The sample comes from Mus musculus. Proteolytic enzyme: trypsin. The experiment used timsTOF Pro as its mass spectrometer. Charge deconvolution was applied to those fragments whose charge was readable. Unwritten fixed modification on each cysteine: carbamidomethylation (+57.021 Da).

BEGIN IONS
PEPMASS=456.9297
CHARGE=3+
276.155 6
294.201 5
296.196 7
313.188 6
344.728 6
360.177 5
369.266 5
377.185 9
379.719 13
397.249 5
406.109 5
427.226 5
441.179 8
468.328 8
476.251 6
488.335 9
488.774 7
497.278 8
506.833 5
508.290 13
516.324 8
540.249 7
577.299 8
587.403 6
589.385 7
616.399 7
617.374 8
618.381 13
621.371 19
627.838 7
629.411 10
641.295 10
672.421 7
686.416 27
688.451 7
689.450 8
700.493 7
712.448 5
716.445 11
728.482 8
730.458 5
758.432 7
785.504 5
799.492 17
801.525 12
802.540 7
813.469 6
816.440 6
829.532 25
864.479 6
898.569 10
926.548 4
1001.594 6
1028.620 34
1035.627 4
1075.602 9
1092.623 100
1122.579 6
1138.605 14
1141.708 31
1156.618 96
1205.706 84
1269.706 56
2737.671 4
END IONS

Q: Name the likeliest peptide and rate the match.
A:
1) VIVRFLTVM[+15.9949]M[+15.9949]K (prob. 99%)

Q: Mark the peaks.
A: y3-CH4SO = 377.185 | y3 = 441.179 | b4 = 468.328 | y4-CH4SO = 476.251 | int IVRF = 516.324 | y4 = 540.249 | y5-CH4SO = 577.299 | y5 = 641.295 | b6 = 728.482 | b7 = 829.532 | y9-CH4SO = 1092.623 | y9-H2O = 1138.605 | y9 = 1156.618 | y10-CH4SO = 1205.706 | y10 = 1269.706

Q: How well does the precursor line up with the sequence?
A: m/z (calc) = 456.9296; error = +0.3 ppm.

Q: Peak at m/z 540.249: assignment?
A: The peak at m/z 540.249 is assigned to y4, which represents the last 4 residues (VMMK), charge 1+.

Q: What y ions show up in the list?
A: y3, y4, y5, y9 and y10.

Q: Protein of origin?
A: Small ribosomal subunit protein uS8 (Rps15a, P62245), residues 33 to 43.